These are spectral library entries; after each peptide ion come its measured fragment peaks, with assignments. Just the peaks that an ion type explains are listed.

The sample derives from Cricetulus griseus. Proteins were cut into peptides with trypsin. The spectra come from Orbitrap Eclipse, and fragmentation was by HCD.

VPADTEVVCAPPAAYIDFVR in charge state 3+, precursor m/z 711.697
169.097  6.6 [internal PA]
175.119  15.0 [y_1+]
197.129  3.3 [b_2+]
207.113  3.5 [internal AY-CO]
235.107  3.6 [internal AY]
266.150  10.4 [internal APP]
284.124  7.1 [internal PAD]
337.187  4.6 [internal APPA]
385.172  4.6 [internal PADT]
421.256  11.0 [y_3+]
514.215  10.2 [internal PADTE]
526.283  19.6 [y_9++]
536.283  9.5 [y_4+]
574.810  100.0 [y_10++]
595.275  6.3 [b_6-H2O+]
613.284  28.4 [b_6+]
649.368  13.2 [y_5+]
694.343  6.8 [b_7-H2O+]
811.420  11.1 [b_8+]
812.430  27.4 [y_6+]
883.468  21.9 [y_7+]
914.429  17.0 [b_9+]
954.505  15.4 [y_8+]
985.467  27.9 [b_10+]
1051.558  72.2 [y_9+]
1148.611  27.3 [y_10+]
Probability: 0.99

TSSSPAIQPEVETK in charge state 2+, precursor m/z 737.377
129.102  4.6 [y_1-H2O+]
141.102  3.6 [internal PA-CO]
147.113  4.3 [y_1+]
161.092  12.9 [a_2+]
169.097  11.4 [internal PA]
171.077  5.5 [b_2-H2O+]
189.087  27.1 [b_2+]
248.161  12.7 [y_2+]
256.130  4.6 [internal SPA]
258.109  18.4 [b_3-H2O+]
276.120  4.0 [b_3+]
282.182  8.6 [internal PAI]
343.162  3.8 [internal SSPA]
345.141  26.3 [b_4-H2O+]
359.194  5.7 [y_3-H2O+]
363.152  6.2 [b_4+]
369.214  2.9 [internal SPAI]
377.204  7.2 [y_3+]
410.241  13.7 [internal PAIQ]
455.215  5.5 [internal PEVE]
476.273  7.9 [y_4+]
513.232  5.4 [b_6-H2O+]
531.242  4.0 [b_6+]
556.264  2.9 [internal PEVET]
556.305  77.4 [y_10++]
599.820  10.6 [y_11++]
626.316  5.2 [b_7-H2O+]
634.331  3.6 [y_12-H2O++]
644.327  4.4 [b_7+]
684.356  2.9 [y_6-H2O+]
702.368  93.6 [y_6+]
754.374  3.6 [b_8-H2O+]
772.385  3.3 [b_8+]
812.416  12.9 [y_7-H2O+]
813.401  34.6 [y_7-NH3+]
830.427  29.1 [y_7+]
943.511  26.0 [y_8+]
1014.548  19.4 [y_9+]
1111.600  100.0 [y_10+]
1198.633  11.3 [y_11+]
1285.664  14.6 [y_12+]
Probability: 0.99